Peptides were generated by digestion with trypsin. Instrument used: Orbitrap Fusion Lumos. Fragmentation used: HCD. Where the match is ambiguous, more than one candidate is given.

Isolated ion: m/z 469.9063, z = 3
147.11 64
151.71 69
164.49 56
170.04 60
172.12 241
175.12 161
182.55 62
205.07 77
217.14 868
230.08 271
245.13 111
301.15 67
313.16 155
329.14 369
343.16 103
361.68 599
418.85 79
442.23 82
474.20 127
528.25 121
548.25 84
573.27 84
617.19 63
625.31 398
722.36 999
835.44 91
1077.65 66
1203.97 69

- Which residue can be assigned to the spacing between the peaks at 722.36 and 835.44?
  The spacing comes out at 113.08. That corresponds to leucine or isoleucine (L/I), residue mass 113.08.

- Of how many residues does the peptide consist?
  Its length is 12 residues.

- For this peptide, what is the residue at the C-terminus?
  Arginine, R.

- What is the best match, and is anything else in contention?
  1) MINDVLPPTHDR, 0.99

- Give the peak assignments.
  {"722.36": "y(6)", "217.14": "a(2)", "361.68": "y(6)++", "625.31": "y(5)", "329.14": "int. NDV", "230.08": "int. ND", "175.12": "y(1)", "313.16": "y(5)++", "474.20": "b(4)", "528.25": "y(4)", "245.13": "b(2)", "343.16": "int. IND", "835.44": "y(7)", "573.27": "b(5)", "548.25": "int. PPTHD", "442.23": "int. INDV"}

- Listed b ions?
  b2, b4 and b5.

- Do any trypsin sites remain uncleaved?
  None.